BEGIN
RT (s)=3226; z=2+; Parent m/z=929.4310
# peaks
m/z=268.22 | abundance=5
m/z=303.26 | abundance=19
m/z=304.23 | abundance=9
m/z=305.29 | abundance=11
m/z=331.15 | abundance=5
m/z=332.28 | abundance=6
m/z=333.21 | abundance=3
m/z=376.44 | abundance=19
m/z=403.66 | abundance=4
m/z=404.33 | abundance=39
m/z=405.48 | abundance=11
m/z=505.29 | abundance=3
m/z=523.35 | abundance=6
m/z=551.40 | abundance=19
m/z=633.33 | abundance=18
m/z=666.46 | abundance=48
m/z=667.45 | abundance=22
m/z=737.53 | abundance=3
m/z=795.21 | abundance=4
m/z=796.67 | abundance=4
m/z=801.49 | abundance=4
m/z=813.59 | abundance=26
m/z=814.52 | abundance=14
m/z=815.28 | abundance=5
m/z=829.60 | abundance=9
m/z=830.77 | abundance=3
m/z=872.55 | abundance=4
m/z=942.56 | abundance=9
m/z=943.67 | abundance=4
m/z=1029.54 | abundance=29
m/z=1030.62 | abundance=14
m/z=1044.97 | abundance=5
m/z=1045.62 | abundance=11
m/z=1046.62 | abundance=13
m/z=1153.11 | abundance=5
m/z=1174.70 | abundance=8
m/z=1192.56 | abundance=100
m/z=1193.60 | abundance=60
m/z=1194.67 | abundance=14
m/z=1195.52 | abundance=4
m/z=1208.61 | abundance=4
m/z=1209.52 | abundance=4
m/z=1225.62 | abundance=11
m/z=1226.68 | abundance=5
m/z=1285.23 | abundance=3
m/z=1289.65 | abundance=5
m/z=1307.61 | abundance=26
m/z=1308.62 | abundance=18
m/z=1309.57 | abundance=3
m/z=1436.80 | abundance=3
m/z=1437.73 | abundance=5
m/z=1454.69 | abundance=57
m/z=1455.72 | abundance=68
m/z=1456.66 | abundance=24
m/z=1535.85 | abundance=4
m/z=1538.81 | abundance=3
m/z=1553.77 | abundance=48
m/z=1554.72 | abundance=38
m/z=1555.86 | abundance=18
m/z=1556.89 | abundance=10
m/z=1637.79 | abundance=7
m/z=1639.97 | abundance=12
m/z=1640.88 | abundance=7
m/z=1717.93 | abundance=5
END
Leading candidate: (itraq8)-VFDYSEYW(diox)EGAR
Confidence: 90%
Could also be: nothing close
Mods: an iTRAQ 8-plex tag on the N-terminus and dioxidation on W8
Elemental formula: C78[13C]7H116N19[15N]O27
Theoretical neutral mass: 1856.8524 Da
Intensity explained: 61%
Cleavages seen: 8 of 11
Neutral mass: 1856.847 Da
Residues the ladder does not order: W8-E9, G10-R12
Explained peaks:
  303.26 y3
  376.44 a1
  404.33 b1
  405.48 b1 iso1
  523.35 a2
  551.40 b2
  633.33 y5-NH3
  666.46 b3
  667.45 b3 iso1
  801.49 a4
  813.59 y6
  814.52 y6 iso1
  829.60 b4
  830.77 b4 iso1
  942.56 y7
  943.67 y7 iso1
  1029.54 y8
  1030.62 y8 iso1
  1045.62 b6
  1192.56 y9
  1193.60 y9 iso1
  1208.61 b7
  1209.52 b7 iso1
  1289.65 y10-H2O
  1307.61 y10
  1308.62 y10 iso1
  1436.80 y11-H2O
  1437.73 y11-NH3
  1454.69 y11

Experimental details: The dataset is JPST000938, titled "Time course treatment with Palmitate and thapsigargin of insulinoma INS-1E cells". In terms of species, the sample is from Rattus rattus. Rat INS-1E insulinoma cells were treated with palmitate or thapsigargin over a time course (0, 4, 16, 24 h) in biological duplicate, each set labelled with iTRAQ 8-plex. The study maps the beta-cell proteome response to lipotoxicity and ER stress. Experimental condition: material: INS-1E insulinoma cells; strain: INS-1E. Proteins were subjected to digestion with trypsin. Fragment spectra were generated by CID and measured on LTQ Orbitrap Velos. MS2 resolution: low (0.5 m/z tolerance).